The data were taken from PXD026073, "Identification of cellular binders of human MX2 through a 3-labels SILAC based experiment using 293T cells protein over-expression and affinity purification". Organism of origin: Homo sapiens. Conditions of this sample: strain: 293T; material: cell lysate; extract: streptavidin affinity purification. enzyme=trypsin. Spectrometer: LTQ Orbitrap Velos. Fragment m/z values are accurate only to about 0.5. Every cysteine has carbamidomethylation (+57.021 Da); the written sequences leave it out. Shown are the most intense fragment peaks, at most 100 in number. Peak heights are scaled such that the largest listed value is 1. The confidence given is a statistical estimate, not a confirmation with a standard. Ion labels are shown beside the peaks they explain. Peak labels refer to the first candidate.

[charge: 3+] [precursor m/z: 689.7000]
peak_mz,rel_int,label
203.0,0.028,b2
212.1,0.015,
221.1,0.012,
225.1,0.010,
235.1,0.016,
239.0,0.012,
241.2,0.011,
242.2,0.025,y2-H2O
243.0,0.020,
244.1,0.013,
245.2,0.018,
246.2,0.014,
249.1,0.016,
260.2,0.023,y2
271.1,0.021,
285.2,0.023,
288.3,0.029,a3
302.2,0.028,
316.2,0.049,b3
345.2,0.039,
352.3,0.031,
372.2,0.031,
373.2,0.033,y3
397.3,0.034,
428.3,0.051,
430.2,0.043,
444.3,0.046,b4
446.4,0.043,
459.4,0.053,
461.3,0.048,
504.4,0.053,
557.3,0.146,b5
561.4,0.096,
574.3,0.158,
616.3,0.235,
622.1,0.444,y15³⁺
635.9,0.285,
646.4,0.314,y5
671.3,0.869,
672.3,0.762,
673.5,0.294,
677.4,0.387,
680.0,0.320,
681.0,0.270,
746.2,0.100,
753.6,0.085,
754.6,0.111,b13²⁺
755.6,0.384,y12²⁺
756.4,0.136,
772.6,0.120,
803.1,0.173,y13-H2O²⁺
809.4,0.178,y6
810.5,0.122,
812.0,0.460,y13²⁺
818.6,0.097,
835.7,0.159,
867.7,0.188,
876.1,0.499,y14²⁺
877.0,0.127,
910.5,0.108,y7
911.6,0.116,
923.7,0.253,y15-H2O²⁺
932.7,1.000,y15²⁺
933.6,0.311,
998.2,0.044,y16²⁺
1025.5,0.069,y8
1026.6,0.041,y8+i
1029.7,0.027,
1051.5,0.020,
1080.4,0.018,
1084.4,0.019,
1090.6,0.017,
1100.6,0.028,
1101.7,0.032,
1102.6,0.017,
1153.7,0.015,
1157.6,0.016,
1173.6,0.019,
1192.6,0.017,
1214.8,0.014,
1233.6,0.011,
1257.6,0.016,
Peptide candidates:
1) AMLQLLQDKDTYSWLLK isolated at M+1 (50%)
2) AMLQLLQ(deam)DKDTYSWLLK (25%)
3) AMLQ(deam)LLQDKDTYSWLLK (10%)
4) something unlisted (15%)
Source protein: Interferon-induced GTP-binding protein Mx1 (MX1, P20591)
Taxon: Homo sapiens